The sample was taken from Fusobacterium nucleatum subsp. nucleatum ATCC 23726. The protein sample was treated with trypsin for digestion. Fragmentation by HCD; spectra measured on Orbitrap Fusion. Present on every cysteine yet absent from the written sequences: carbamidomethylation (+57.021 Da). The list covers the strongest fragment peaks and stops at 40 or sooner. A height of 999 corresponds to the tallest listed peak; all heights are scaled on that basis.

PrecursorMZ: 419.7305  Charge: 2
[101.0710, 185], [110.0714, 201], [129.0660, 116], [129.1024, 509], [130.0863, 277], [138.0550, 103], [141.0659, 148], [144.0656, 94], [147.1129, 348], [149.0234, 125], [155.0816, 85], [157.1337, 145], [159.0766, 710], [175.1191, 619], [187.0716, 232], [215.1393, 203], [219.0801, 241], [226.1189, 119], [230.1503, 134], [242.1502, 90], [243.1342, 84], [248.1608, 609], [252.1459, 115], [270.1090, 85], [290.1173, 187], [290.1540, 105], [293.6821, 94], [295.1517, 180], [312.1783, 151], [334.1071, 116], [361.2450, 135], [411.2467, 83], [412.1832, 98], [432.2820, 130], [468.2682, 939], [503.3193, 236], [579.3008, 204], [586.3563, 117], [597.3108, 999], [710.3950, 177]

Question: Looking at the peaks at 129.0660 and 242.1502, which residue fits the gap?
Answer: The residue matching the gap of 113.0842 is leucine or isoleucine (L/I), residue mass 113.0841.

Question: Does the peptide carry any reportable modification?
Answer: Modifications to report: none.

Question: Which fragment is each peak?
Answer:
| m/z | ion |
|---|---|
| 175.1191 | y1 |
| 312.1783 | y2 |
| 411.2467 | y3 |
| 468.2682 | y4 |
| 597.3108 | y5 |
| 710.3950 | y6 |
| 129.0660 | b2 |
| 242.1502 | b3 |
| 295.1517 | y2-NH3 |
| 579.3008 | y5-H2O |
| 290.1540 | y5-H2O^2+ |
| 101.0710 | a2 |
| 215.1393 | IE-CO internal |
| 243.1342 | IE internal |
| 110.0714 | H immonium |

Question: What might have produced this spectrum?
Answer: GAIEGVHR
ID confidence: very strong
Probably co-isolated: DAM[Oxidation]AAITK, charge 2, m/z 418.71; its peaks: y1 147.1129, b2 187.0716, y2 248.1608, b3 334.1071, y3 361.2450, y4 432.2820, y5 503.3193